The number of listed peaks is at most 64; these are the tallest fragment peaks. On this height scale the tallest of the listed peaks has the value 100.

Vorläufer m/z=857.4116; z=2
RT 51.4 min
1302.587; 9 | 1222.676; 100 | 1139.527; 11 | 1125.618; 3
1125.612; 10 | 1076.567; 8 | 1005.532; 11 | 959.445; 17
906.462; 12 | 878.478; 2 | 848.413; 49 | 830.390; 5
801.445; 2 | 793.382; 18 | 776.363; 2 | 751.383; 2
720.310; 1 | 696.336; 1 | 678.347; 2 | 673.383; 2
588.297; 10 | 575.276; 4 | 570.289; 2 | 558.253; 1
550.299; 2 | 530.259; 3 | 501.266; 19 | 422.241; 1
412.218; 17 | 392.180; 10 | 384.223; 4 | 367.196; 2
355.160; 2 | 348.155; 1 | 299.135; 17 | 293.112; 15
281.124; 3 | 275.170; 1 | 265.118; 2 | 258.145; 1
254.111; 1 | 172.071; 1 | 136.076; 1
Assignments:
* 275.17 = y2
* 501.27 = y4
* 588.30 = y5
* 848.41 = y7
* 1139.53 = y9
* 1302.59 = y10
* 299.14 = b3
* 412.22 = b4
* 575.28 = b5
* 258.15 = y2-17
* 570.29 = y5-18
* 959.45 = y8-17
* 281.12 = b3-18
* 558.25 = b5-17
* 384.22 = a4
* 172.07 = internal GN
* 348.16 = internal PYS
* 355.16 = internal PEQ
* 136.08 = immonium Y
Top candidate: (fo)-VGNLYYQPYSPEQK 0.85
Mods: formylation on the N-terminus
Molecular formula: C79H112N18O25
Monoisotopic mass: 1712.8046 Da
Share of listed intensity explained: 44%
Bonds covered: 7 of 13
Source protein: Cytochrome f (petA, P23577)
Location: 128-141
Protein's organism: Chlamydomonas reinhardtii
Order not fixed by the main ion series: V1-N3, Y6-Q7, P8-Y9, P11-E12, Q13-K14

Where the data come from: Organism: Chlamydomonas reinhardtii. Sample conditions: material: cells, membrane-enriched pellet; treatment: control (UV-B blocked); time: 16 h; medium: High Salt Medium. The protease here was trypsin. Acquisition was done on Q Exactive HF.